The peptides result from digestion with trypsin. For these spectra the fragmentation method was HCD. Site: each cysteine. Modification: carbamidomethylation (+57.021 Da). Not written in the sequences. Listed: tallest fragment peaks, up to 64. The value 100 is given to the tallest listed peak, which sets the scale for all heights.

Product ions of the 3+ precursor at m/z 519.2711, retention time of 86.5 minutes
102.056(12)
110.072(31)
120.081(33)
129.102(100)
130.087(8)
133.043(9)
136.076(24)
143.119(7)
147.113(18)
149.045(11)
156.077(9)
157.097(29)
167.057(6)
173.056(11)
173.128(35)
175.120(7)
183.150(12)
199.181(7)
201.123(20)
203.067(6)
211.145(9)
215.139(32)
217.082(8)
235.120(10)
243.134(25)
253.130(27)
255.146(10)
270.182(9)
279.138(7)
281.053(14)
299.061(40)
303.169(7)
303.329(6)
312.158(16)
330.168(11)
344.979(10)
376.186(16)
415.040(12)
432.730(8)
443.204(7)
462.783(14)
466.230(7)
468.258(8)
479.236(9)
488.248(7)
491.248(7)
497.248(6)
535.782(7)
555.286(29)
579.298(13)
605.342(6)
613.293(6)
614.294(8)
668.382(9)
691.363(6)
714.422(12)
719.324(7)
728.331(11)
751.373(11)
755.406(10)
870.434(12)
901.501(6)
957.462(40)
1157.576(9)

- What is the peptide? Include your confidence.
  - GVLESISDSLSSKPH 99%

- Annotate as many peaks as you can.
  a2+: 129.102
y9+: 957.462
imm(H): 110.072
b2+: 157.097
y5+: 555.286
y2+: 253.130
int. LES-H2O: 312.158
y11++: 579.298
y8+: 870.434
imm(E): 102.056
int. LES: 330.168
y2-H2O+: 235.120
y7+: 755.406
y1+: 156.077
b3+: 270.182
y9++: 479.236
y11+: 1157.576
y6+: 668.382
y4+: 468.258
int. SSK: 303.169
y10++: 535.782

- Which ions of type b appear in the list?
  b2 and b3.

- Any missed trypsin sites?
  Missed sites: 0.

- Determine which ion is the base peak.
  m/z 129.102 is labelled a2+, which refers to the first 2 residues (GV), charge 1+, minus CO.

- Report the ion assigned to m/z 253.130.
  What appears at m/z 253.130 is y2+, namely the last 2 residues (PH), charge 1+.